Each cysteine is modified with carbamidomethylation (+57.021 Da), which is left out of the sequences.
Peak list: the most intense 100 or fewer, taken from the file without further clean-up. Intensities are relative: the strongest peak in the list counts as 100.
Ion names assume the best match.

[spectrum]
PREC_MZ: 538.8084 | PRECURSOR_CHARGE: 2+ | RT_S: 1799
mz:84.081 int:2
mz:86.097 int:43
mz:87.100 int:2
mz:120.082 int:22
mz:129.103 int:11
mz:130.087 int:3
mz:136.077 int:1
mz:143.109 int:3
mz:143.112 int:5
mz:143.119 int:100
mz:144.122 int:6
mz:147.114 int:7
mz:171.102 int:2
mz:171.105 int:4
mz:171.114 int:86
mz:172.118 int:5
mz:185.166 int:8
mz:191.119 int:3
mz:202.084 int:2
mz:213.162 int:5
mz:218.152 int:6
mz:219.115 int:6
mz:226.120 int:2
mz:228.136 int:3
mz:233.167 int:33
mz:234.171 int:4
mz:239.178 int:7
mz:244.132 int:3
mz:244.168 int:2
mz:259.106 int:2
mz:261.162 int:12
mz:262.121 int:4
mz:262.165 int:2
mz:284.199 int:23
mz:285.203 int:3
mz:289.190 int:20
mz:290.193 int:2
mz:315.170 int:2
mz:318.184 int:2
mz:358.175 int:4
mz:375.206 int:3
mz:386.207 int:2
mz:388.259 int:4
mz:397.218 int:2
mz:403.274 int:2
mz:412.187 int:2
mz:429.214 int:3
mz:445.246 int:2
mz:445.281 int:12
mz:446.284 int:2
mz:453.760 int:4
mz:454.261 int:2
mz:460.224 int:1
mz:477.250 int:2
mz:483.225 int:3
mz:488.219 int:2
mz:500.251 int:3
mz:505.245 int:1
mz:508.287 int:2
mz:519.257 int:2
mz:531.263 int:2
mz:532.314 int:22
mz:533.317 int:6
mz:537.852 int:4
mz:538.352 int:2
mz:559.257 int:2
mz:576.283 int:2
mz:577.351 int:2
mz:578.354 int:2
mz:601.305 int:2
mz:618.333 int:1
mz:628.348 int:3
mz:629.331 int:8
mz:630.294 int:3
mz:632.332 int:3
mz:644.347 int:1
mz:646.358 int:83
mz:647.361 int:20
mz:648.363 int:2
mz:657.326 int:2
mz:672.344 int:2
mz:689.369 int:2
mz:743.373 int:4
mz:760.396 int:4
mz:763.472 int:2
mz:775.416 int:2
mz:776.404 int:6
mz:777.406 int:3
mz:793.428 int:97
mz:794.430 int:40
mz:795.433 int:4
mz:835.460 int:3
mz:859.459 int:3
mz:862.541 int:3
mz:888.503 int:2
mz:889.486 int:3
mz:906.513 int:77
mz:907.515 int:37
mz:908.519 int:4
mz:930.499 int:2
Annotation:
ion	m/z
y1	147.114
y2	218.152
y3	289.190
y4	388.259
y5	445.281
y6	532.314
y7	646.358
y8	793.428
y8++	397.218
y9	906.513
y9++	453.760
b2	171.114
b3	284.199
b7	689.369
y1-H2O	129.103
y1-NH3	130.087
y7-H2O	628.348
y7-NH3	629.331
y7-NH3++	315.170
y8-H2O	775.416
y8-NH3	776.404
y9-H2O	888.503
y9-NH3	889.486
y9-NH3++	445.246
b7-NH3	672.344
a2	143.119
internal VL-CO	185.166
internal NS	202.084
internal VL	213.162
internal SGV-H2O	226.120
internal GVA	228.136
internal LF-CO	233.167
internal SGV	244.132
internal NSG	259.106
internal LF	261.162
internal FN	262.121
internal NSGV	358.175
internal LFN	375.206
Imm-K-NH3	84.081
Imm-L/I	86.097
Imm-F	120.082
Imm-L/I isotope	87.100
a2 isotope	144.122
b2 isotope	172.118
internal LF-CO isotope	234.171
internal LF isotope	262.165
b3 isotope	285.203
y3 isotope	290.193
y5 isotope	446.284
y9++ isotope	454.261
y6 isotope	533.317
y7 isotope	647.361
y7 2nd isotope	648.363
y8-NH3 isotope	777.406
y8 isotope	794.430
y8 2nd isotope	795.433
y9 isotope	907.515
y9 2nd isotope	908.519
Proposed peptide: AVLFNSGVAAK
Confidence: 99%
Molecular formula: C49H81N13O14
Calculated monoisotopic mass: 1075.6026 Da
Precursor error: -0.3 ppm
Bonds covered: 9 of 10
Neutral mass: 1075.602 Da
Looks chimeric with: FAVQLEENK, charge 2, m/z 539.28; its peaks: b2 219.115, b3 318.184, y5 632.332, y7 859.459, y8 930.499

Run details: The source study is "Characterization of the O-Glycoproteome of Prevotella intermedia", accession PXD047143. Source species: Prevotella intermedia ATCC 25611 = DSM 20706. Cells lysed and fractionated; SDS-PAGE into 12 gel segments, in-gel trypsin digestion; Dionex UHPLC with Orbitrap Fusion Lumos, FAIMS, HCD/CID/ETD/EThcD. The sample: strain: ATCC 25611. Protease used: trypsin. Acquisition instrument: Orbitrap Fusion Lumos.